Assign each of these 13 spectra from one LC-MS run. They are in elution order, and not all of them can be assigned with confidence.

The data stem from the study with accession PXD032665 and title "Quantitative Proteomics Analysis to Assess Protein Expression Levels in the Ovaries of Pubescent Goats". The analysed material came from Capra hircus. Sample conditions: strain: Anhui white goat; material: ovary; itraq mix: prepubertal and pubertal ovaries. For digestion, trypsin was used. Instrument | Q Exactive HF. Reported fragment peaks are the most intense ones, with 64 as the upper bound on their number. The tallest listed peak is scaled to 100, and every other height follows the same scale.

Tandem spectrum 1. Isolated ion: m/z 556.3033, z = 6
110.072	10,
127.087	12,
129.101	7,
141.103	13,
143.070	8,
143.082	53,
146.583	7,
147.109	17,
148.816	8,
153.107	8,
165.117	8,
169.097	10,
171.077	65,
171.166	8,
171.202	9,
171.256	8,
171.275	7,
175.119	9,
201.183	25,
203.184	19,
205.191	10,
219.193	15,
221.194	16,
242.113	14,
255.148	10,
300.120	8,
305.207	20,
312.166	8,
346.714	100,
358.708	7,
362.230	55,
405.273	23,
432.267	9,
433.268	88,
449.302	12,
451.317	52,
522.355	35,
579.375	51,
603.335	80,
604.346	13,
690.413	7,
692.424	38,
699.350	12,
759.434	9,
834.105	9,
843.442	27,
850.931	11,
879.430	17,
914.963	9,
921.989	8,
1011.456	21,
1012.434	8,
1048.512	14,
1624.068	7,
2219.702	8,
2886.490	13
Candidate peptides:
1. [iTRAQ8plex]-GAP[Oxidation]GP[Oxidation]AGPK[iTRAQ8plex]GSP[Oxidation]GEAGRP[Oxidation]GEAGLP[Oxidation]GAK[iTRAQ8plex] (speculative, 20%)
2. [iTRAQ8plex]-GAP[Oxidation]GPAGP[Oxidation]K[iTRAQ8plex]GSP[Oxidation]GEAGRP[Oxidation]GEAGLP[Oxidation]GAK[iTRAQ8plex] (speculative, 20%)
Peak labels under the best match:
  143.082 int. P[Oxidation]G-28
  171.077 int. P[Oxidation]G
  242.113 int. AP[Oxidation]G
  300.120 int. P[Oxidation]GE
  346.714 y4(2+)
  362.230 b1
  405.273 a2
  433.268 b2
  451.317 y1
  522.355 y2
  579.375 y3
  603.335 b4
  692.424 y4
  759.434 b11(2+)
  843.442 b22(3+)

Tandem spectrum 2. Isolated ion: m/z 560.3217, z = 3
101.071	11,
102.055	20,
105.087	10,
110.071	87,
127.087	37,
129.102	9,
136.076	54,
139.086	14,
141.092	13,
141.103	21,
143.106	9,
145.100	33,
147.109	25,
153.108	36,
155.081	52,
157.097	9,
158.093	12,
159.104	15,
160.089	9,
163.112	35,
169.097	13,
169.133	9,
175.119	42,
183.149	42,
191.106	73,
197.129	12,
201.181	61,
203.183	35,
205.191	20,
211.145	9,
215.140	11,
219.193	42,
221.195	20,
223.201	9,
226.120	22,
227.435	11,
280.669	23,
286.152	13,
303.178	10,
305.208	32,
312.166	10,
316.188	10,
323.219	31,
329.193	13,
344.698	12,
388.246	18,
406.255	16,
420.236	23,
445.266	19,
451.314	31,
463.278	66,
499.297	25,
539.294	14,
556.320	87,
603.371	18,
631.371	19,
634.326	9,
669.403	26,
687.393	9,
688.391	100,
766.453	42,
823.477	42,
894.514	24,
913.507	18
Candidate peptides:
1. [iTRAQ8plex]-TGPAGPAGPIGPVGAR (firm, 99%)
Mods: an iTRAQ 8-plex tag on the N-terminus
Error: -2.2 ppm
Share of listed intensity explained: 35%
Protein match: Collagen type I alpha 1 chain (COL1A1, A0A452FHU9)
Position in protein: 1068-1083
Peak labels:
  158.093 y1-17
  175.119 y1
  226.120 int. GPA
  286.152 y3-17
  303.178 y3
  406.255 b1
  445.266 b2-18
  463.278 b2
  499.297 y5
  539.294 y6-17
  556.320 y6
  631.371 b4
  669.403 y7
  688.391 b5
  766.453 y8
  823.477 y9
  894.514 y10
  913.507 b8

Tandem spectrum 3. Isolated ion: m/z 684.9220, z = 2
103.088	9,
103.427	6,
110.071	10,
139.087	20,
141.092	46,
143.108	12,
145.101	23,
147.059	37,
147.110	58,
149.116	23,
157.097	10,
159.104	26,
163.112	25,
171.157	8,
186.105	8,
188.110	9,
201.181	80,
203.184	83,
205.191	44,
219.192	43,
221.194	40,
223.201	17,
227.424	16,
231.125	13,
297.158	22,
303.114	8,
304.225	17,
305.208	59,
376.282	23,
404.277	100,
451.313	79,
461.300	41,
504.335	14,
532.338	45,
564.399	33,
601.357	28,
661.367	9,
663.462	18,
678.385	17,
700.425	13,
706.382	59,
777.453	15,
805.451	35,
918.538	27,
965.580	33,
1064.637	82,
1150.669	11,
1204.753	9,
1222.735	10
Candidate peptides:
1. [iTRAQ8plex]-VGAC[Propionamide]VLK[iTRAQ8plex] (good, 90%)
Mods: an iTRAQ 8-plex tag on the N-terminus, propionamide on C4 and an iTRAQ 8-plex tag on K7
Error: -9.2 ppm
Share of listed intensity explained: 37%
Protein match: Peroxiredoxin like 2B (PRXL2B, A0A8C2SBY0)
Position in protein: 9-15
Peak labels:
  376.282 a1
  404.277 b1
  451.313 y1
  461.300 b2
  504.335 a3
  532.338 b3
  564.399 y2
  663.462 y3
  678.385 a4
  706.382 b4
  777.453 a5
  805.451 b5
  918.538 b6
  965.580 y6

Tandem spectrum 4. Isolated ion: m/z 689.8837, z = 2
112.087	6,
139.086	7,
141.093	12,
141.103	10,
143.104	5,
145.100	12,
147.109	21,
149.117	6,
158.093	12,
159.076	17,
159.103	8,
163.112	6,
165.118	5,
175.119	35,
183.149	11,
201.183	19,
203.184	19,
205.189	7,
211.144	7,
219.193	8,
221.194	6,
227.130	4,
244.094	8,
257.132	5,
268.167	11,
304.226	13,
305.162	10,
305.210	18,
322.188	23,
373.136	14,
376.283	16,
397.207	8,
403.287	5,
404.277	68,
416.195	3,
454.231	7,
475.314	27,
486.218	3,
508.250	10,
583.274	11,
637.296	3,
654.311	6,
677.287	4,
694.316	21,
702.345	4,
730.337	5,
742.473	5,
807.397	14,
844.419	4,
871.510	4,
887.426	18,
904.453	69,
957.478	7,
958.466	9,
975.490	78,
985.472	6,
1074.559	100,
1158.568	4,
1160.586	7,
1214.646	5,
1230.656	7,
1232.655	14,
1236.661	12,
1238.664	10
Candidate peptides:
1. [iTRAQ8plex]-VAPLGEE[Carbamidomethyl]FR (fair, 75%)
Peak labels:
  112.087 imm(R-17)
  158.093 y1-17
  175.119 y1
  183.149 int. PL-28
  211.144 int. PL
  268.167 int. PLG
  305.162 y2-17
  305.210 cleaved tag
  322.188 y2
  373.136 int. GEE[Carbamidomethyl]
  376.283 a1
  397.207 int. PLGE
  404.277 b1
  475.314 b2
  486.218 int. LGEE[Carbamidomethyl]
  508.250 y3
  583.274 int. PLGEE[Carbamidomethyl]
  637.296 y4
  677.287 y5-17
  694.316 y5
  730.337 int. PLGEE[Carbamidomethyl]F
  742.473 b5
  807.397 y6
  871.510 b6
  887.426 y7-17
  904.453 y7
  957.478 y8-18
  958.466 y8-17
  975.490 y8

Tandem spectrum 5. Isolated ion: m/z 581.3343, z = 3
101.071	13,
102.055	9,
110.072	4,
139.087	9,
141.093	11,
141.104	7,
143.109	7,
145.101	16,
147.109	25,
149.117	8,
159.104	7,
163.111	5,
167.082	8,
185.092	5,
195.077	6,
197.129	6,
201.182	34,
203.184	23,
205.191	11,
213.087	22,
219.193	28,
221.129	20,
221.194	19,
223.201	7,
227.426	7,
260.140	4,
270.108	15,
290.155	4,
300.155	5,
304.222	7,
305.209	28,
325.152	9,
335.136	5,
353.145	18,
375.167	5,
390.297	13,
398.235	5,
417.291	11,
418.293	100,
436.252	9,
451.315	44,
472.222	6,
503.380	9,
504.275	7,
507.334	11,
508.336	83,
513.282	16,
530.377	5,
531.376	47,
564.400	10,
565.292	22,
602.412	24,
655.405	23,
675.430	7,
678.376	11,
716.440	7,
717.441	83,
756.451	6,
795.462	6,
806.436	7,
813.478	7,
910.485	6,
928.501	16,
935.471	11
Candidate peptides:
1. [iTRAQ8plex]-LLADPN[Deamidated]GTFGK[iTRAQ8plex] (firm, 98%)
Mods: an iTRAQ 8-plex tag on the N-terminus, deamidation on N6 and an iTRAQ 8-plex tag on K11
Error: -3.5 ppm
Share of listed intensity explained: 55%
Peak labels:
  185.092 int. DP-28
  213.087 int. DP
  270.108 int. PN[Deamidated]G
  300.155 int. LAD
  305.209 cleaved tag
  390.297 a1
  398.235 y5-18(2+)
  418.293 b1
  451.315 y1
  503.380 a2
  504.275 y7-18(2+)
  508.336 y2
  513.282 y7(2+)
  531.376 b2
  602.412 b3
  655.405 y3
  717.441 b4
  756.451 y4
  795.462 y5-18
  813.478 y5
  910.485 y6-18
  928.501 y6

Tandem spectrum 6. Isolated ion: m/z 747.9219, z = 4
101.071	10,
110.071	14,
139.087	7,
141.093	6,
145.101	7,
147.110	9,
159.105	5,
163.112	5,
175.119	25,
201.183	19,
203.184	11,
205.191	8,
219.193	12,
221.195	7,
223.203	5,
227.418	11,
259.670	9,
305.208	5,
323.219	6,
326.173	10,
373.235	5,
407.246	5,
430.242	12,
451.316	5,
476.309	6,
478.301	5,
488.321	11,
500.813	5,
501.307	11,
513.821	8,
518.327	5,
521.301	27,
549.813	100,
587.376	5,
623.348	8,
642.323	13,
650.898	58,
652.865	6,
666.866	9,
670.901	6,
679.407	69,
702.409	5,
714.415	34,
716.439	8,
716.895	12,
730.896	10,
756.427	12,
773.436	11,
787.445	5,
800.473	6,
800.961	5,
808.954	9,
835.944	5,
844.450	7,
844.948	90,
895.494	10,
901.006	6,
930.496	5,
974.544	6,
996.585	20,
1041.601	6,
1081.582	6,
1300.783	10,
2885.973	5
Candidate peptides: no confident match

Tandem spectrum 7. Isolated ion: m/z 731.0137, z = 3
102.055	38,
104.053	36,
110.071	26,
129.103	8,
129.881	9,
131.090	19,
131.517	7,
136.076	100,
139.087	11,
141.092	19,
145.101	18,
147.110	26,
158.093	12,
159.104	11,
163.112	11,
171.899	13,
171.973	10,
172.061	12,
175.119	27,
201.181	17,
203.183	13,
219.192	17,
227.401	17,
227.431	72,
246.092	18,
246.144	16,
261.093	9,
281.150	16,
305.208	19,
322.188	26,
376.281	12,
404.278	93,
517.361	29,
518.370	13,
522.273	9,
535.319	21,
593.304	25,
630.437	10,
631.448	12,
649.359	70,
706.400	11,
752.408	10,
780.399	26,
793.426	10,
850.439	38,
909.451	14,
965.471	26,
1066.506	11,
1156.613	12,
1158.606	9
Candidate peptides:
1. [iTRAQ8plex]-VMNMEESTN[Deamidated]GSLAAEFR (good, 90%)
Mods: an iTRAQ 8-plex tag on the N-terminus and deamidation on N9
Error: -2.1 ppm
Share of listed intensity explained: 49%
Peak labels:
  102.055 imm(E)
  104.053 imm(M)
  158.093 y1-17
  175.119 y1
  246.092 int. MN
  261.093 int. ME
  322.188 y2
  376.281 a1
  404.278 b1
  522.273 y4
  535.319 b2
  593.304 y5
  649.359 b3
  706.400 y6
  752.408 a4
  780.399 b4
  793.426 y7
  850.439 y8
  909.451 b5
  965.471 y9
  1066.506 y10

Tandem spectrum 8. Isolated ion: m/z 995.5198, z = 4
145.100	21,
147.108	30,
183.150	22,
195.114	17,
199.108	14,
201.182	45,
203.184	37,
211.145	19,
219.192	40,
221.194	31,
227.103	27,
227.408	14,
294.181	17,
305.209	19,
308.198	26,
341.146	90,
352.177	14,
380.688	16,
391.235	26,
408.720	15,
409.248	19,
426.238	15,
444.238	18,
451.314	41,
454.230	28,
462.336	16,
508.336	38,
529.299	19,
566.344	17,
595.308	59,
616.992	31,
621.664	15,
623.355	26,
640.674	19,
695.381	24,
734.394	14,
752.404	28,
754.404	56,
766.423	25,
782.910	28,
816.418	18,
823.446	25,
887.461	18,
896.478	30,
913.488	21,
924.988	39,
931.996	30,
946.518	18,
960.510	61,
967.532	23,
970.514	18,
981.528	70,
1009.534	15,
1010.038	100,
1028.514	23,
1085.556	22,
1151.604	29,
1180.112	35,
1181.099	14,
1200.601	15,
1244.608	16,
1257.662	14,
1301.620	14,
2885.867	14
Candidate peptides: unidentified

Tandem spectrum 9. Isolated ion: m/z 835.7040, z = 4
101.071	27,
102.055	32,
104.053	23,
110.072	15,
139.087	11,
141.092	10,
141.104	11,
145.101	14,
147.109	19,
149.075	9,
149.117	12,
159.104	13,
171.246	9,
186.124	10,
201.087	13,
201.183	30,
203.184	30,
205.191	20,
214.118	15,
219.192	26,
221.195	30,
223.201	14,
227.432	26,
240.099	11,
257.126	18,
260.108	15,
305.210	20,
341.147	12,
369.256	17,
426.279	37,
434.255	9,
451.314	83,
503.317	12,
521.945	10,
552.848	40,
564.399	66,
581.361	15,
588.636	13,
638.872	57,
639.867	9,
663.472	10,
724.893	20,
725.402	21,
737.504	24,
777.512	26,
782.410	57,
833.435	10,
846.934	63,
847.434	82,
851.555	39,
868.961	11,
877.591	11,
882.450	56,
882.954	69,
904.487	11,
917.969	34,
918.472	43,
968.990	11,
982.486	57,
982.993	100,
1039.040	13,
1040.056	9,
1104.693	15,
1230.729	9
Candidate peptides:
1. [iTRAQ8plex]-K[iTRAQ8plex]NPGVGN[Deamidated]GDDEAAELMQQVNVLK[iTRAQ8plex] (firm, 99%)
Mods: an iTRAQ 8-plex tag on the N-terminus, an iTRAQ 8-plex tag on K1, deamidation on N7 and an iTRAQ 8-plex tag on K23
Error: -1.2 ppm
Share of listed intensity explained: 71%
Protein match: Microtubule-associated protein RP/EB family member 1 (MAPRE1, A0A452FST7)
Position in protein: 182-204
Peak labels:
  101.071 imm(Q)
  102.055 imm(E)
  104.053 imm(M)
  186.124 int. VN-28
  201.087 int. EA
  214.118 int. VN
  305.210 cleaved tag
  369.256 b1(2+)
  426.279 b2(2+)
  451.314 y1
  503.317 b4(2+)
  552.848 b5(2+)
  564.399 y2
  581.361 b6(2+)
  638.872 b7(2+)
  663.472 y3
  724.893 b9(2+)
  737.504 b1
  777.512 y4
  782.410 b10(2+)
  846.934 b11(2+)
  847.434 b11(2+) 13C
  851.555 b2
  882.450 b12(2+)
  882.954 b12(2+) 13C
  917.969 b13(2+)
  918.472 b13(2+) 13C
  982.486 b14(2+)
  982.993 b14(2+) 13C
  1039.040 b15(2+)
  1104.693 b5

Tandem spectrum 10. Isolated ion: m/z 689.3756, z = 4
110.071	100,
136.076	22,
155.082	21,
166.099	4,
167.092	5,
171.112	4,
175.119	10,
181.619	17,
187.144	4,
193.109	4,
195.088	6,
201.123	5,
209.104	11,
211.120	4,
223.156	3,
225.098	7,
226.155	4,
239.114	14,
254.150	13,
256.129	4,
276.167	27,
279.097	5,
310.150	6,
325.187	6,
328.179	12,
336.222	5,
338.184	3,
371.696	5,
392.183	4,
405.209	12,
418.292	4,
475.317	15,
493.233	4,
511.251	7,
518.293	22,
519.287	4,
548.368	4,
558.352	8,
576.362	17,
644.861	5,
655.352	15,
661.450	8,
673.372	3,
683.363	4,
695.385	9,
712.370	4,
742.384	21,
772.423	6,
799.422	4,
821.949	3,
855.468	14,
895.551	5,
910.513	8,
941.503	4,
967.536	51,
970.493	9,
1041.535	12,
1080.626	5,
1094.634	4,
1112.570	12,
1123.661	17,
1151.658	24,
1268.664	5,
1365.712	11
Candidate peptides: unidentified

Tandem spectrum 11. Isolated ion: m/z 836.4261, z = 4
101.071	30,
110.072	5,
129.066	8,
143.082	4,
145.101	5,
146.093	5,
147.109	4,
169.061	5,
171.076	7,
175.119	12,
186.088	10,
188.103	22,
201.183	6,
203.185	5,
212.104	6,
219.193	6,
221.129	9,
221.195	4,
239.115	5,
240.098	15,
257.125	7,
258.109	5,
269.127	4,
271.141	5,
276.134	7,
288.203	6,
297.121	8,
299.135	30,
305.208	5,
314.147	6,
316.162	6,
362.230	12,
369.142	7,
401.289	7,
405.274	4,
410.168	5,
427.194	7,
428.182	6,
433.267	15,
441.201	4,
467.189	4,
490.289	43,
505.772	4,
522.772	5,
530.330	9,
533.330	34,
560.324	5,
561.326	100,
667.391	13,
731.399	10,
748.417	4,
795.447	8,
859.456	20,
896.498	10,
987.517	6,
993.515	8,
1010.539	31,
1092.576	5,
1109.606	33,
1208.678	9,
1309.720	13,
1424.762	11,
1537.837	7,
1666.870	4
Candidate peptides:
1. [iTRAQ8plex]-GAGAP[Oxidation]GQQGQTFQQELDTVVNTQHEILR (fair, 75%)
Peak labels:
  101.071 imm(Q)
  110.072 imm(H)
  129.066 int. AG
  143.082 int. P[Oxidation]G-28
  171.076 int. P[Oxidation]G
  175.119 y1
  186.088 int. GQ
  240.098 int. QE-18
  257.125 int. QQ
  258.109 int. QE
  276.134 int. FQ
  288.203 y2
  299.135 int. P[Oxidation]GQ
  314.147 int. GQQ
  362.230 b1
  401.289 y3
  405.274 a2
  427.194 int. P[Oxidation]GQQ
  433.267 b2
  490.289 b3
  505.772 y8(2+)
  530.330 y4
  561.326 b4
  667.391 y5
  731.399 b6
  795.447 y6
  859.456 b7
  896.498 y7
  987.517 b8
  993.515 y8-17
  1010.539 y8
  1092.576 y9-17
  1109.606 y9
  1208.678 y10
  1309.720 y11
  1424.762 y12
  1537.837 y13
  1666.870 y14

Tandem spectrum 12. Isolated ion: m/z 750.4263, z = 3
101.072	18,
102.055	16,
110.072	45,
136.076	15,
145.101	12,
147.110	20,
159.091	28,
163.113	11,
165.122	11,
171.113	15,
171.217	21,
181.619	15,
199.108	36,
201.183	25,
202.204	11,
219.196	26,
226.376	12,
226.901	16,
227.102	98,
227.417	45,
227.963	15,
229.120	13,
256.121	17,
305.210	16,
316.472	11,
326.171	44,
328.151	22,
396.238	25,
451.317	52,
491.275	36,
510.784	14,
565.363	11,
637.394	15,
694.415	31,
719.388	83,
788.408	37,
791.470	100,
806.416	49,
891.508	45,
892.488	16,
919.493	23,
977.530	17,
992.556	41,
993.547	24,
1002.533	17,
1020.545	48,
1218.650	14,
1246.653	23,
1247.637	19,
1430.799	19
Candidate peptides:
1. [iTRAQ8plex]-E[Carbamidomethyl]LDSITPEVLPGWK[iTRAQ8plex] (fair, 75%)
Peak labels:
  102.055 imm(E)
  159.091 imm(W)
  171.113 int. TP-28
  199.108 int. TP
  227.102 int. PE
  305.210 cleaved tag
  326.171 int. PEV
  328.151 int. TPE
  396.238 y4(2+)
  451.317 y1
  491.275 b1
  637.394 y2
  694.415 y3
  719.388 b3
  788.408 b4-18
  791.470 y4
  806.416 b4
  891.508 a5
  919.493 b5
  992.556 a6
  1002.533 b6-18
  1020.545 b6
  1218.650 a8
  1246.653 b8

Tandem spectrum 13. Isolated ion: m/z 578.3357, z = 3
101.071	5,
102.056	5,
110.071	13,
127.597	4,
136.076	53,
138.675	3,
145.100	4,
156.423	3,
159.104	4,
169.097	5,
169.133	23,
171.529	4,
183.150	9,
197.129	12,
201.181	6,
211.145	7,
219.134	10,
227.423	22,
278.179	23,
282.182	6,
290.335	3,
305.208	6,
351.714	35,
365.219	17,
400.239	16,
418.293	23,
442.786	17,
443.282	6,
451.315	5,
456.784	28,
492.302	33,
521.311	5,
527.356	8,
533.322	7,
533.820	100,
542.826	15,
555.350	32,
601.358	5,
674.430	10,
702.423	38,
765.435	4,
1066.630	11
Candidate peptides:
1. [iTRAQ8plex]-IHFPLATYAPVIS (firm, 99%)
Mods: an iTRAQ 8-plex tag on the N-terminus
Error: -0.8 ppm
Share of listed intensity explained: 79%
Peak labels:
  110.071 imm(H)
  136.076 imm(Y)
  169.097 int. AP
  169.133 int. PV-28
  183.150 int. PL-28
  197.129 int. PV
  211.145 int. PL
  219.134 y2
  278.179 b2(2+)
  282.182 int. PLA
  351.714 b3(2+)
  400.239 b4(2+)
  418.293 b1
  456.784 b5(2+)
  492.302 b6(2+)
  527.356 a2
  533.820 b7-18(2+)
  542.826 b7(2+)
  555.350 b2
  674.430 a3
  702.423 b3
  1066.630 b7-18